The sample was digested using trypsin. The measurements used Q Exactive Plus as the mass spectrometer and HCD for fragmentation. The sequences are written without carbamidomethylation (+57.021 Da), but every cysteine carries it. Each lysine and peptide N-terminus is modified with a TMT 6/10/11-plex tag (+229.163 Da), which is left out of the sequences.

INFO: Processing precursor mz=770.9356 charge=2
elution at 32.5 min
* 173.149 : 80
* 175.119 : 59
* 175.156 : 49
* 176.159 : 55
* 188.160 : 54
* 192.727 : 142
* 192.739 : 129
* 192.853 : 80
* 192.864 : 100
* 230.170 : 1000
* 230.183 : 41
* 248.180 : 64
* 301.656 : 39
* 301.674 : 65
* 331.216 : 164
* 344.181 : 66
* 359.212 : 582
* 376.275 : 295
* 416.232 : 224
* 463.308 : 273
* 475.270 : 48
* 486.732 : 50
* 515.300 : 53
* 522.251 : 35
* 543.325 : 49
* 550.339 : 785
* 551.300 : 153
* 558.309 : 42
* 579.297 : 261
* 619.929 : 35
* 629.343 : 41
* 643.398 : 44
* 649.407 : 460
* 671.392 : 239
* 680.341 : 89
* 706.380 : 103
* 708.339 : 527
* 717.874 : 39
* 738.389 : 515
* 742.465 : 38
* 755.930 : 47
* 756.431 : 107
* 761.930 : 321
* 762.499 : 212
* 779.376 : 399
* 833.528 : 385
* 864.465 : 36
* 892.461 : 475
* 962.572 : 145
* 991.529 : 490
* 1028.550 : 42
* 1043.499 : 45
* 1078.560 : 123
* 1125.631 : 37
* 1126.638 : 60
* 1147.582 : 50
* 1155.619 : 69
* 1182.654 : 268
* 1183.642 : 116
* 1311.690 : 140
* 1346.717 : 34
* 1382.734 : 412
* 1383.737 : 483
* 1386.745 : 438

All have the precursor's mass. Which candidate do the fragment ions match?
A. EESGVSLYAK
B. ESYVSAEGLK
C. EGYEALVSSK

Choose C, EGYEALVSSK. Matched b and y fragment ions: 3 for A, 3 for B and 16 for C.

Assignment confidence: 0.99
Fragment annotation:
376.28	y1
463.31	y2
550.34	y3
649.41	y4
833.53	y6
962.57	y7
1125.63	y8
1182.65	y9
359.21	b1
416.23	b2
579.30	b3
708.34	b4
779.38	b5
892.46	b6
991.53	b7
1078.56	b8
1147.58	b9-H2O
331.22	a1
551.30	a3
680.34	a4
864.47	a6
761.93	precursor-H2O^2
230.17	whole tag